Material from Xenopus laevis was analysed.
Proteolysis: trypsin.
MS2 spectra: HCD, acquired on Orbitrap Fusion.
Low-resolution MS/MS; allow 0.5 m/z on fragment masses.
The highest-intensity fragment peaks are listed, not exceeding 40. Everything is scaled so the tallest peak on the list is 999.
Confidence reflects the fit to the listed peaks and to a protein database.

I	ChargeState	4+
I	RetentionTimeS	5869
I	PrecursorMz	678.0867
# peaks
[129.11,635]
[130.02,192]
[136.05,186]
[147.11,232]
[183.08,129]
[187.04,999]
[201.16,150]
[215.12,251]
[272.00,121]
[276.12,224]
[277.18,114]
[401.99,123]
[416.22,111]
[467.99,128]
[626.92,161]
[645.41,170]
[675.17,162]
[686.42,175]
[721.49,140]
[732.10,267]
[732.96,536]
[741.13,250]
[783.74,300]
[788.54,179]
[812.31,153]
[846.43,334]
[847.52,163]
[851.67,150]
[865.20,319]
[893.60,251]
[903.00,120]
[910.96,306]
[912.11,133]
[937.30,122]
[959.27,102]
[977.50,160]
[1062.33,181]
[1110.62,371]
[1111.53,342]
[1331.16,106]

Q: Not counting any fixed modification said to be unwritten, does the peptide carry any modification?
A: Nope.

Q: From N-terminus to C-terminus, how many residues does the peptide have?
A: It has 23 residues.

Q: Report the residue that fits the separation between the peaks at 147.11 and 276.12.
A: The gap equals 129.01 and corresponds to glutamate (E), which has a residue mass of 129.04.

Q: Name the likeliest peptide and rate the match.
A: DVFKPSTNEDLDELLRVEEGFEK (secure, 99%)

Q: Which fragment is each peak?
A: 129.11: y1-H2O, 147.11: y1, 187.04: a2, 215.12: b2, 276.12: y2, 675.17: y11(2+), 741.13: y19(3+), 783.74: y20(3+), 812.31: b21(3+), 846.43: y14(2+), 910.96: y15(2+), 937.30: b16(2+), 977.50: b17-H2O(2+), 1062.33: y18(2+), 1110.62: y19(2+)